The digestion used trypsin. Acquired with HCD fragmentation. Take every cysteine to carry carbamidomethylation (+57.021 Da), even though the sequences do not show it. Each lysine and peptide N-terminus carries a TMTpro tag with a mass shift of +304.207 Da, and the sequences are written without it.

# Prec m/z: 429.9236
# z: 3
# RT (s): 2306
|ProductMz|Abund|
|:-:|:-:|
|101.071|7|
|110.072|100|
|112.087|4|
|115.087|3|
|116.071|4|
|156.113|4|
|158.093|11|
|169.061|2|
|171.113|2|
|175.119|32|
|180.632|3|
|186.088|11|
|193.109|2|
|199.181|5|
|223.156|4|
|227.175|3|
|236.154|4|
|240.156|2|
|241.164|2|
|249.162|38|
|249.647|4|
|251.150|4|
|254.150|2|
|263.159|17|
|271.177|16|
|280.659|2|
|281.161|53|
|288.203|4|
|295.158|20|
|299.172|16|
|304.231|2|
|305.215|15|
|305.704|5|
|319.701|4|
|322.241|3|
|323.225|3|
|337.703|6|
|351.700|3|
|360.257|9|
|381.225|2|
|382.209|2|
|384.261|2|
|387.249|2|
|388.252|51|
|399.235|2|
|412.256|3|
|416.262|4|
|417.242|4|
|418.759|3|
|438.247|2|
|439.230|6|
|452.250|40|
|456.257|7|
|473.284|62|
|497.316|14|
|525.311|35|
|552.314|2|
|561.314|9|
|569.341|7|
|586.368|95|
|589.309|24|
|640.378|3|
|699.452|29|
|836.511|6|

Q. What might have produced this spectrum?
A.
- M(ox)HLLGQLR: 99%

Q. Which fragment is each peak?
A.
175.119,y1
288.203,y2
416.262,y3
473.284,y4
586.368,y5
699.452,y6
836.511,y7
418.759,y7++
452.250,b1
589.309,b2
295.158,b2++
351.700,b3++
158.093,y1-NH3
271.177,y2-NH3
399.235,y3-NH3
456.257,y4-NH3
569.341,y5-NH3
525.311,b2-CH4SO
561.314,a2
171.113,int LG
186.088,int GQ
199.181,int LL-CO
223.156,int HL-CO
227.175,int LL
251.150,int HL
299.172,int LGQ
412.256,int LLGQ
101.071,immonium Q
110.072,immonium H
112.087,immonium R-NH3
305.215,whole tag

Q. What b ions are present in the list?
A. b1, b2 and b3.

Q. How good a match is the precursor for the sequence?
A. The calculated value is m/z 429.9224, and the resulting error is +2.8 ppm.